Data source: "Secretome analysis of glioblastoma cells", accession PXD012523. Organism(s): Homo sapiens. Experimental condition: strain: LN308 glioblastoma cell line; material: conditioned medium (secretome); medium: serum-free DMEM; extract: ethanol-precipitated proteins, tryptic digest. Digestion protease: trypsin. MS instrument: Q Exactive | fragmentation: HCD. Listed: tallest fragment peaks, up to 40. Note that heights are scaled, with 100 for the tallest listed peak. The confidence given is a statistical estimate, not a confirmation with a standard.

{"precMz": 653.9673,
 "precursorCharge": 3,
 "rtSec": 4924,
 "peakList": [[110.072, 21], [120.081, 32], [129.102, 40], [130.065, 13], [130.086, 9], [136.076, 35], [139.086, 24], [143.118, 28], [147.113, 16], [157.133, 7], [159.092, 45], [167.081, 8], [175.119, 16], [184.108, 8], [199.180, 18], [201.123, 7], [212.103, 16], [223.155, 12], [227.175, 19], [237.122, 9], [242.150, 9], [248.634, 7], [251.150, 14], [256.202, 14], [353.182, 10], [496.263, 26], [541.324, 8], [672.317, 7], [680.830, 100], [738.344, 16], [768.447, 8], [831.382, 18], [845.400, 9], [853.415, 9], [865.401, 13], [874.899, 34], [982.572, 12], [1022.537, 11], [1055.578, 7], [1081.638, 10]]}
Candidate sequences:
- (cam)-GPSWDPFRDWYPHSR (60%)
- other (40%)
Ions assigned: 110.072 (imm H); 120.081 (imm F); 136.076 (imm Y); 159.092 (imm W); 175.119 (y1); 184.108 (a2); 212.103 (b2); 248.634 (y4 2+); 496.263 (y4); 672.317 (y10-NH3 2+); 680.830 (y10 2+); 738.344 (y11 2+); 831.382 (y12 2+); 845.400 (y6); 865.401 (int PFRDWY); 874.899 (y13 2+)